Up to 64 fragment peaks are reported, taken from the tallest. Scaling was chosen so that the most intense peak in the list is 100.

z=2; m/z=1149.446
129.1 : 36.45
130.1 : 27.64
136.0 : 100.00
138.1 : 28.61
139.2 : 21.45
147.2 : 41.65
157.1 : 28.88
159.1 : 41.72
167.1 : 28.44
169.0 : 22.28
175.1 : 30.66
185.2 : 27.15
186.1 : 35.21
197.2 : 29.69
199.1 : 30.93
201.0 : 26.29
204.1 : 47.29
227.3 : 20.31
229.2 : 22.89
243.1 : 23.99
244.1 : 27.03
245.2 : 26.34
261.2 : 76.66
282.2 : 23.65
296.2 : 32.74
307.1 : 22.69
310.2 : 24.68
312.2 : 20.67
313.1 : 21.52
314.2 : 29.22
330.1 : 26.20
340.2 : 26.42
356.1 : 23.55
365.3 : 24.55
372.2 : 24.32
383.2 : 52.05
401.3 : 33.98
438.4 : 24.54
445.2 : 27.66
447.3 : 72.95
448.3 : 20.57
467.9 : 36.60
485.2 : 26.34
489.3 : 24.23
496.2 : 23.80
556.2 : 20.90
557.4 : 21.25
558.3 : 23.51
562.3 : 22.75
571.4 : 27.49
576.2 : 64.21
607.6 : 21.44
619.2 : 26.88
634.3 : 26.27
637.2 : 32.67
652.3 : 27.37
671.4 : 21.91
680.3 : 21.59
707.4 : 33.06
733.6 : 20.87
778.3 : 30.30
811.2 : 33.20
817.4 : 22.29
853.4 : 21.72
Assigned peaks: y1 147.2, y2 204.1, y3 261.2, y4 447.3, y5 576.2, y6 707.4, y7 778.3, b2 185.2, b3 314.2, b4 401.3, y1-H2O 129.1, y2-H2O 186.1, y3-H2O 243.1, y3-NH3 244.1, y5-H2O 558.3, b2-H2O 167.1, b3-H2O 296.2, b4-H2O 383.2, b5-H2O 496.2, a2 157.1, immonium W 159.1, y4 isotope 448.3
Suggested sequence: SPESLS[Phospho]S[Phospho]PAM[Oxidation]EDLAMEWGGK (confidence 0.65) or SPES[Phospho]LSS[Phospho]PAM[Oxidation]EDLAMEWGGK (confidence 0.10) or S[Phospho]PESLSS[Phospho]PAM[Oxidation]EDLAMEWGGK (confidence 0.10)
Source protein: Microtubule-associated protein 1A (Map1a, Q9QYR6)
Protein's organism: Mus musculus

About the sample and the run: The sample is from Mus musculus. The experiment used Orbitrap Fusion Lumos as its mass spectrometer. Low-resolution MS/MS; allow 0.5 m/z on fragment masses.